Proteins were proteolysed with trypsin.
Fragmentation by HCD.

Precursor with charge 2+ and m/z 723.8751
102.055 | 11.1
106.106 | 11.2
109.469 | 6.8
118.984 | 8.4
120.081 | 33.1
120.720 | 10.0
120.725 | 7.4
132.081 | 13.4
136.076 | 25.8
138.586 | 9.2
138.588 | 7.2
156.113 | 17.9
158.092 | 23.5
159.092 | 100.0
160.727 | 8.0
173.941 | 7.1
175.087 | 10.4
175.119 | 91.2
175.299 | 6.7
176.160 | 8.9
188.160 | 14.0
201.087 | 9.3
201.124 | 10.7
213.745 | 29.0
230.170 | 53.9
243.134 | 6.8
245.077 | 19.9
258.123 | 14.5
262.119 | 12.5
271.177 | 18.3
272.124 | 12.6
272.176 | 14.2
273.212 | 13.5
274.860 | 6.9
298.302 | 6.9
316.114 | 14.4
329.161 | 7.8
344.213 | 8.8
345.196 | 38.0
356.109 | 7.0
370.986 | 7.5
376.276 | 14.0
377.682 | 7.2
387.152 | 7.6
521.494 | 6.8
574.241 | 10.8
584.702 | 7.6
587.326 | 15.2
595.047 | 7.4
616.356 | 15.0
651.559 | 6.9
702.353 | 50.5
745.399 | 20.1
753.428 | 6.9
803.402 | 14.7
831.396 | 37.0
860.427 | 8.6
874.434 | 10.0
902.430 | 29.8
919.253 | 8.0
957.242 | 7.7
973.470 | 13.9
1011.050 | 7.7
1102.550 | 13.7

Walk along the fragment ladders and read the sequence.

In neutral form, the 2+ precursor at m/z 723.8751 has a mass of 1445.736 Da.

Beginning at water plus a proton (19.018), read the y ions from the C-terminus:
y1 175.119: +156.101 = R
y? 616.356: +441.237 = a stretch of undetermined residues
y? 745.399: +129.043 = E
y? 860.427: +115.028 = D
y? 1102.550: +242.123 = a mass that would fit E + L/I
What remains between the final y ion and the whole peptide (MH+)? 344.19 = D with the terminal +229.16

For the b series, read from the N-terminus and start from a proton (1.007):
b1 345.196: +344.189 = D with the terminal +229.16
b3 587.326: +242.130 = a mass that would fit E + L/I
b4 702.353: +115.027 = D
b5 831.396: +129.043 = E
b6 902.430: +71.034 = A
b7 973.470: +71.040 = A
Between the last b ion and the whole peptide (MH+ - H2O): 455.26 = a stretch of undetermined residues

Given the precursor mass, the b ion at 973.470 and the y ion at 175.119 break bonds that are 299.16 apart: a mass that would fit L/I + W

Reading, N- to C-terminus: [+229.1629]-D[242.130]DEAA[299.16]R (unresolved stretches are given as masses).

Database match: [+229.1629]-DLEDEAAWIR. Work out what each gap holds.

LE accounts for the 242.130 gap (calc. 242.127).
WI accounts for the 299.16 gap (calc. 299.163).
Calculated mass 1445.735 Da; observed 1445.736 Da.

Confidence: very strong
Peak labels: 102.055 [imm E], 158.092 [y1-NH3], 159.092 [imm W], 175.119 [y1], 201.087 [internal EA], 230.170 [intact tag], 243.134 [internal LE], 245.077 [internal ED], 258.123 [internal AW], 271.177 [y2-NH3], 272.124 [internal EAA], 316.114 [internal DEA], 329.161 [internal AAW], 345.196 [b1], 387.152 [internal DEAA], 587.326 [b3], 616.356 [y5], 702.353 [b4], 745.399 [y6], 803.402 [a5], 831.396 [b5], 860.427 [y7], 874.434 [a6], 902.430 [b6], 973.470 [b7], 1102.550 [y9]